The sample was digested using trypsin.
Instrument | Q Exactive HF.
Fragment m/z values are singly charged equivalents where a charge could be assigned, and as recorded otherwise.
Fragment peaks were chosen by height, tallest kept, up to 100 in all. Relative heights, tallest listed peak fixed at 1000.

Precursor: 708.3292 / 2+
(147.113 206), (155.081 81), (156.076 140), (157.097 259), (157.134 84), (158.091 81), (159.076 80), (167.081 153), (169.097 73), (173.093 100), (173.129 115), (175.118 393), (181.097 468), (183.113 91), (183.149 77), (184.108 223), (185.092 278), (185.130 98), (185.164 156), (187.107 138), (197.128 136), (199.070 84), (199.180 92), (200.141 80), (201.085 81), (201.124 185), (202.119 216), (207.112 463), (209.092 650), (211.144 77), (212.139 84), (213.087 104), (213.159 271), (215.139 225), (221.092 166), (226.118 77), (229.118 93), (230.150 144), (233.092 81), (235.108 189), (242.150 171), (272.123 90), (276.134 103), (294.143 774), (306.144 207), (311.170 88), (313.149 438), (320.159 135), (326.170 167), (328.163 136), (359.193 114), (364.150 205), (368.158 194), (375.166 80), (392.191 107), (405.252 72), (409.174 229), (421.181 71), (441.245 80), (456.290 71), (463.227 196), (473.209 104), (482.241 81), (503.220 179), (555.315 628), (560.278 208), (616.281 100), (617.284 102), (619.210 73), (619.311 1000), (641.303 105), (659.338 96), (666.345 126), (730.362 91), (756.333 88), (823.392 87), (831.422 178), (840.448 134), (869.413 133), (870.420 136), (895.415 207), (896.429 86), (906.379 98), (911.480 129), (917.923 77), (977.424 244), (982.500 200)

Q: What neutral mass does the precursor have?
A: It is 1414.644 Da, since (m/z − 1.00728) × 2 gives that value.

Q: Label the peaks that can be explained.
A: [(147.113, "y1"), (409.174, "y3"), (619.311, "y5"), (895.415, "y7"), (209.092, "b2"), (306.144, "b3"), (230.150, "y2-CH4SO"), (555.315, "y5-CH4SO"), (831.422, "y7-CH4SO"), (375.166, "b4-H2O"), (503.220, "b5-H2O"), (181.097, "a2"), (313.149, "int(PSQ)"), (326.170, "int(PLD)"), (473.209, "int(PLDM[Oxidation])")]

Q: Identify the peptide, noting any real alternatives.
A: [Gln->pyro-Glu]-QPPSQFEPLDM[Oxidation]K
Match confidence: 0.99